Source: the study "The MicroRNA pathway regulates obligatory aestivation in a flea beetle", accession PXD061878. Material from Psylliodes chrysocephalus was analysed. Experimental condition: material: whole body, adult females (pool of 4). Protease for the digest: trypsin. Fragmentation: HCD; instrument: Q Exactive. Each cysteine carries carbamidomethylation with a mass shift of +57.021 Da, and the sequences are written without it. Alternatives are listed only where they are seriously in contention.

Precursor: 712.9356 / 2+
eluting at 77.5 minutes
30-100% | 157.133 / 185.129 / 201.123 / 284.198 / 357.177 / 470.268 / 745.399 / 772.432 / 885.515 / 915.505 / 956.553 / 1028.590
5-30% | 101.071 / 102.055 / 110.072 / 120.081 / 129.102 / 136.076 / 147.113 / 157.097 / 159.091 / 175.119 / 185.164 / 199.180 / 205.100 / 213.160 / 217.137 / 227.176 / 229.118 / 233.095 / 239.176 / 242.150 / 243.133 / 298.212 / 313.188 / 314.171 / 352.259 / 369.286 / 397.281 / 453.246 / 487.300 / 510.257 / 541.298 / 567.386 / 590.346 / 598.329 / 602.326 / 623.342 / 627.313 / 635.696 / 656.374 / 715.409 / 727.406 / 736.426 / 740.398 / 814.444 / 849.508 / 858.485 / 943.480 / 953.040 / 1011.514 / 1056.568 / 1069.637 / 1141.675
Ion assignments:
| m/z | ion |
|---|---|
| 175.12 | y1 +R |
| 470.27 | y4 +PPT |
| 598.33 | y5 +Q |
| 745.40 | y6 +F |
| 858.49 | y7 +L |
| 915.51 | y8 +G |
| 1028.59 | y9 +L |
| 1141.68 | y10 +L |
| 185.13 | b2 +LA |
| 284.20 | b3 +V |
| 397.28 | b4 +L |
| 567.39 | b6 +LG |
| 453.25 | y4-NH3 |
| 157.13 | a2 |
| 369.29 | a4 |
| 101.07 | immonium Q |
| 120.08 | immonium F |
Top hit: LAVLLGLFQPPTR
Probability: 99%
Mods: none | Formula: C68H113N17O16 | Monoisotopic mass: 1423.8551 Da | Bonds covered: 9 of 12 | Source protein: Eukaryotic translation initiation factor 3 subunit A (PSYICH_LOCUS3804, A0A9P0CN51) | Position in protein: 358-370 | Observed mass: 1423.857 Da | Order not fixed by the main ion series: L1-A2, P10-T12
Further peaks fit a co-eluting peptide: DIQLALGLDLQAR/2 at m/z 713.41, with b2 229.12, b3 357.18, y4 487.30, b5 541.30, y5 602.33, y6 715.41, y7 772.43, y8 885.52, y9 956.55, y10 1069.64